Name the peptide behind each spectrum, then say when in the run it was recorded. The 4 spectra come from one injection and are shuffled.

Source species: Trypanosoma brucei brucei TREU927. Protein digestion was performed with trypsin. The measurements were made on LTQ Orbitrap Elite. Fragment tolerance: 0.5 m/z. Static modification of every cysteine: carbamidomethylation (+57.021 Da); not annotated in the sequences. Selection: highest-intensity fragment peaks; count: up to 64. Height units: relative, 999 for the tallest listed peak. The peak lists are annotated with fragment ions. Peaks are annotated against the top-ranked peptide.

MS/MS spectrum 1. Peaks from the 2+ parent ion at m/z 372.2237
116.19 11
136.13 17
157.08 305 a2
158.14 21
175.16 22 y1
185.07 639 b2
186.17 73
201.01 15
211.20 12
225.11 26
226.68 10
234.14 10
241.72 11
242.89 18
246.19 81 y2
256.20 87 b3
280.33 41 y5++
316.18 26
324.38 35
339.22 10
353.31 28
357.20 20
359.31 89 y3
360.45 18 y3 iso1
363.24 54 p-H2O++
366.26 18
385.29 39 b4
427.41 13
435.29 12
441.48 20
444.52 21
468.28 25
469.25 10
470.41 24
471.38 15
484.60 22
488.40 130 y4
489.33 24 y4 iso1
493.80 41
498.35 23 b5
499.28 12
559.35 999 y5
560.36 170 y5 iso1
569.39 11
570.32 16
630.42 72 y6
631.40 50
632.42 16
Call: LAAEIAR (confidence 99%)
RT: 8.0 min

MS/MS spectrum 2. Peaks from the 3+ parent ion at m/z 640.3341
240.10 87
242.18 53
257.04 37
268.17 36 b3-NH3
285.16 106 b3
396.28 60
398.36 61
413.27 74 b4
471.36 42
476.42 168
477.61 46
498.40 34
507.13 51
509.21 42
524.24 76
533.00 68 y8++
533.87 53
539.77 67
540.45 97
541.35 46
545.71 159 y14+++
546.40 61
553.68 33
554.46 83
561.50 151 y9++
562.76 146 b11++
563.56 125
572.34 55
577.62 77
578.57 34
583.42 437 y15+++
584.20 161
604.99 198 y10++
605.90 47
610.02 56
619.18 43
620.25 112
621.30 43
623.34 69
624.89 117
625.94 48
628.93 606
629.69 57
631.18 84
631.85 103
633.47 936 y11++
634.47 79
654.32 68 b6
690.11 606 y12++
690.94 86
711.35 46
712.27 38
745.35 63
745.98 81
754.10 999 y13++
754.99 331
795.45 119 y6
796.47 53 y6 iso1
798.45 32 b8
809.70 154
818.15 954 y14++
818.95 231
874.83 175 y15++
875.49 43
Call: GNLQQLGSGLRPTVYCR (confidence 99%)
RT: 32.5 min

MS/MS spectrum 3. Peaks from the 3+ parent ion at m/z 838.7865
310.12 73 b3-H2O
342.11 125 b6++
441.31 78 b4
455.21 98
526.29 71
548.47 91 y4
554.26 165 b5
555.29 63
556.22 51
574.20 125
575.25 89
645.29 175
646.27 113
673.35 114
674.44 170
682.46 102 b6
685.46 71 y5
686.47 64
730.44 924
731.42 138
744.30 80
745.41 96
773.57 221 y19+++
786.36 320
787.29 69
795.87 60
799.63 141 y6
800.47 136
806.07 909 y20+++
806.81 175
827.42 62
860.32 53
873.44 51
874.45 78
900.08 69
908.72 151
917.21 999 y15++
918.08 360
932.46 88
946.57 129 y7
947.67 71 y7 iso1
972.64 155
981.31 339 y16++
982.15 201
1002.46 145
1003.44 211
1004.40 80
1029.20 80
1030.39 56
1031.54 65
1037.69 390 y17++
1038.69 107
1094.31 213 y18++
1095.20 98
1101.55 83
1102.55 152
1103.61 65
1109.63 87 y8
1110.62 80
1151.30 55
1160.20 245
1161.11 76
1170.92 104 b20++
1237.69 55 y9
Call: VPMLLKPQQGGQQYFNHFLIR (confidence 99%)
RT: 50.7 min

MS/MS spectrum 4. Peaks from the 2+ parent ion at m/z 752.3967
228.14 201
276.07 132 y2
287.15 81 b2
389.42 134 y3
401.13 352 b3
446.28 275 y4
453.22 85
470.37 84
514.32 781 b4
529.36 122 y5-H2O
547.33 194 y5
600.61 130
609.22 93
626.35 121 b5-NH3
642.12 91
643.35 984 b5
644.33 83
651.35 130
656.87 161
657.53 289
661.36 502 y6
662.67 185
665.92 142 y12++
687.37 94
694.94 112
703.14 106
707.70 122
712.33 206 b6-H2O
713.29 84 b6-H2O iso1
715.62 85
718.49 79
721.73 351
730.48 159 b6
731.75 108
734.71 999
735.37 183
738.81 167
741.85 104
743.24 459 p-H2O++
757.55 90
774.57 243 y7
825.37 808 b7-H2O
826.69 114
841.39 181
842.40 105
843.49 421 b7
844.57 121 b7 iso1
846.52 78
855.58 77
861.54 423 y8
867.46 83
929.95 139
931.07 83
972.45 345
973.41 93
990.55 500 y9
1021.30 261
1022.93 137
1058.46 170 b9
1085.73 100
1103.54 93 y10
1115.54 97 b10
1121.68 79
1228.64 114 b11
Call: (+42.01)-MLNLESLNTGLTR (confidence 99%)
RT: 74.6 min